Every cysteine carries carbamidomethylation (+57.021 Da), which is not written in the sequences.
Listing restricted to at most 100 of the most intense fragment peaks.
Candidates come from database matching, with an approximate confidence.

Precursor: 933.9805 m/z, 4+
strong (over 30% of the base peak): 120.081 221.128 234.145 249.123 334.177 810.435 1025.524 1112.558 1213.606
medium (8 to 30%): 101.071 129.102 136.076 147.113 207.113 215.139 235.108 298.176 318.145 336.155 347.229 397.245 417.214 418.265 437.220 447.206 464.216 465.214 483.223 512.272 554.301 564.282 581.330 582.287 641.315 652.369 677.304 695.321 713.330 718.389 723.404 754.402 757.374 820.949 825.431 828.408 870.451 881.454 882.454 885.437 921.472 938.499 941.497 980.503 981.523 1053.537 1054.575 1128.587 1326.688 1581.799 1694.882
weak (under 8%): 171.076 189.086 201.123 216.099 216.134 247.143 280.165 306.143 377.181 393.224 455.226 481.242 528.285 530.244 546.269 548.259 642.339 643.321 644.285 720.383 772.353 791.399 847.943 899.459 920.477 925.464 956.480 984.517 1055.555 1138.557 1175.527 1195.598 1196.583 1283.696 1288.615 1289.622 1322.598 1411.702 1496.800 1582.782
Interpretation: TFSFVMPSLVDEIALDKDDLGLITSSQSAAYAISK (confidence 99%)
PTMs: none
Monoisotopic mass: 3731.8856 Da
Share of listed intensity explained: 71%
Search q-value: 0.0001
Fragment assignments:
  101.071 immonium Q
  120.081 immonium F
  129.102 y1-H2O
  136.076 immonium Y
  147.113 y1
  171.076 internal TS-H2O
  189.086 internal TS
  201.123 y4-NH3++
  207.113 internal FS-CO
  215.139 internal IT
  216.099 internal SQ
  216.134 y2-H2O
  221.128 a2
  234.145 y2
  235.108 internal FS
  247.143 internal FV
  249.123 b2
  280.165 internal PSL-H2O
  298.176 internal PSL
  306.143 internal AAY
  318.145 b3-H2O
  334.177 internal SFV
  336.155 b3
  347.229 y3
  377.181 internal AAYA
  397.245 internal PSLV
  418.265 y4
  455.226 a4
  465.214 b4-H2O
  481.242 internal FSFV
  483.223 b4
  512.272 internal PSLVD
  554.301 a5
  564.282 b5-H2O
  581.330 y5
  582.287 b5
  641.315 internal PSLVDE
  652.369 y6
  695.321 b6-H2O
  713.330 b6
  723.404 y7
  810.435 y8
  920.477 y18++
  921.472 y9-NH3
  938.499 y9
  984.517 y19++
  1025.524 y10
  1112.558 y11
  1138.557 b21-H2O++
  1195.598 y12-H2O
  1196.583 y12-NH3
  1213.606 y12
  1326.688 y13
  1496.800 y15

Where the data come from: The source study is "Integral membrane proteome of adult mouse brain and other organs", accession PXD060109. The biological source of the sample is Mus musculus. Recorded for this sample: genotype: wild type; material: skeletal muscle; extract: integral membrane fraction (carbonate-extracted); time: adult. The proteins were cleaved with trypsin.